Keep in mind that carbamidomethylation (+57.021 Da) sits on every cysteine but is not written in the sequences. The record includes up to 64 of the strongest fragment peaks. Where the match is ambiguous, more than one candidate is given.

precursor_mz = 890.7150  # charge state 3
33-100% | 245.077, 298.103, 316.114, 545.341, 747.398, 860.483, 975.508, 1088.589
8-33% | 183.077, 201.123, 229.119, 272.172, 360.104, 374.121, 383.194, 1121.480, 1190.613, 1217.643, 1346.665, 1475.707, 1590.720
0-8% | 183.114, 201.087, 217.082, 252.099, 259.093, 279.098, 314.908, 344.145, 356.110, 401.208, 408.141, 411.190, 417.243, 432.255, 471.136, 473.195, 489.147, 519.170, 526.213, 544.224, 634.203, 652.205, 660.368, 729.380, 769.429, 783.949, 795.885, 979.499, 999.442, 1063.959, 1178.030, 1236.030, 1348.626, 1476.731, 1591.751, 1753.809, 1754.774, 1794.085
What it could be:
#1 EADLDEDEYDEEEIDISDLREK (99%)
Mods: none | Chemical formula: C110H168N26O51 | Monoisotopic mass: 2669.1352 Da | Mass error: -4.5 ppm | Explained intensity: 85% | Bonds covered: 17 of 21 | Protein: Eukaryotic translation initiation factor 3 subunit B (PRT1, A0A2J8DTU9) | Organism: Verticillium dahliae | Measured neutral mass: 2669.123 Da | Stretches of unproven order: E1-A2, D7-E8, R20-K22
Peak annotations:
975.508 → y8
860.483 → y7
545.341 → y4
747.398 → y6
298.103 → b3-18
1088.589 → y9
245.077 → internal-DE
316.114 → b3
201.123 → internal-IS
1217.643 → y10
1590.720 → y13
1346.665 → y11
183.077 → b2-18
229.119 → internal-DL
1121.480 → y18^2+
360.104 → internal-DED
1475.707 → y12
374.121 → internal-EDE
344.145 → internal-DLD
526.213 → b5-18
408.141 → internal-DEY
183.114 → internal-IS-18
999.442 → y16^2+
1753.809 → y14
489.147 → internal-DEDE
411.190 → b4-18
279.098 → internal-YD
660.368 → y5
217.082 → internal-DE-28
1063.959 → y17^2+
729.380 → y6-18
432.255 → y3
356.110 → internal-EDE-18
795.885 → y13^2+
259.093 → internal-EE
201.087 → b2
544.224 → b5
1178.030 → y19^2+

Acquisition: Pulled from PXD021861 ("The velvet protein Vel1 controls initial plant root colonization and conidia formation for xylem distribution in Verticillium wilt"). Material from Verticillium dahliae JR2 was analysed. The study characterises the four velvet proteins of the plant-pathogenic fungus Verticillium dahliae (Vel1, Vel2, Vel3, Vos1) in development, secondary metabolism and tomato infection. For the proteomics part, GFP-tagged velvet proteins were affinity-purified from vegetative mycelium with GFP-Trap beads and compared with free GFP and wild-type controls to find interaction partners. Recorded for this sample: strain: JR2; material: mycelium; medium: potato dextrose medium; time: 72 h growth; extract: GFP-Trap affinity pull-down. Digest: trypsin. The mass spectrometer was Q Exactive HF. Peaks come from MaxQuant's processed lists, in which most multiply charged fragments are given as 1+.